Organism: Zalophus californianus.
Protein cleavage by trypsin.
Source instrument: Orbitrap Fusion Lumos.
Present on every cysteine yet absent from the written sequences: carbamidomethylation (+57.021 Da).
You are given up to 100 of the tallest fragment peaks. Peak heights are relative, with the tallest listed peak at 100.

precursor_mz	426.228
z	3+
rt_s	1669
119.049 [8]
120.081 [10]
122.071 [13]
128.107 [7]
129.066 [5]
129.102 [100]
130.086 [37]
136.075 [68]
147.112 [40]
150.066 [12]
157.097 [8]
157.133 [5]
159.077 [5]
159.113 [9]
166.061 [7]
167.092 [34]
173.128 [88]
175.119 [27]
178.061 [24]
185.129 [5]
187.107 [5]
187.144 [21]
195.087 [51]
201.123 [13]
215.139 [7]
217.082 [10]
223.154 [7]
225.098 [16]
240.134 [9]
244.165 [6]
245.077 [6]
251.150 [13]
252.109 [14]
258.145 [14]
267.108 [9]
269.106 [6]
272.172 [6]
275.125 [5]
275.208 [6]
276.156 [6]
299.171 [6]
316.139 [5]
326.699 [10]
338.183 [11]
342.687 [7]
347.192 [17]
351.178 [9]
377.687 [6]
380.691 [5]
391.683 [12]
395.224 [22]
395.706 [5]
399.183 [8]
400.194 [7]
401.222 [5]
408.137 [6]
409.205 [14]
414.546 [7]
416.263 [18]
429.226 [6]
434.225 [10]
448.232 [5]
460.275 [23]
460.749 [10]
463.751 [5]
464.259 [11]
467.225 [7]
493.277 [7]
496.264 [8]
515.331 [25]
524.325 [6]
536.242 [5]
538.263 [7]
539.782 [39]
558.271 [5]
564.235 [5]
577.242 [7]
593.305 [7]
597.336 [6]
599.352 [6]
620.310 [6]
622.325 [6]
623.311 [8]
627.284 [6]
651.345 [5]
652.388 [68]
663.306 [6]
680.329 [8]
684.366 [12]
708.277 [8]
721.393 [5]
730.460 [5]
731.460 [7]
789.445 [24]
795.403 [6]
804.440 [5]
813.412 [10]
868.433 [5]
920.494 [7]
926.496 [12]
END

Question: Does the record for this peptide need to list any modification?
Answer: No, none to report.

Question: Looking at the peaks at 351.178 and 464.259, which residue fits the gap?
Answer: The residue matching the gap of 113.081 is leucine or isoleucine (L/I), residue mass 113.084.

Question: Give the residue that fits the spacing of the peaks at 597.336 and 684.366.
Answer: The interval measures 87.030 and matches serine (S), residue mass 87.032.

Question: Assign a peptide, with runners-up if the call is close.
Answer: GHGVLESHLAEK [99%]

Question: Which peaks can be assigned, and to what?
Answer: 147.112: y1, 276.156: y2, 347.192: y3, 460.275: y4, 597.336: y5, 299.171: y5^2, 684.366: y6, 342.687: y6^2, 813.412: y7, 926.496: y8, 463.751: y8^2, 195.087: b2, 252.109: b3, 351.178: b4, 464.259: b5, 593.305: b6, 680.329: b7, 409.205: b8^2, 129.102: y1-18, 130.086: y1-17, 258.145: y2-18, 795.403: y7-18, 400.194: b8-18^2, 167.092: a2, 338.183: internal SHL, 467.225: internal LESH
Looks chimeric with: YDEM(+15.99)VESMKK (3+), giving 275.208: y2, 408.137: b3, 493.277: y4, 622.325: y5, 721.393: y6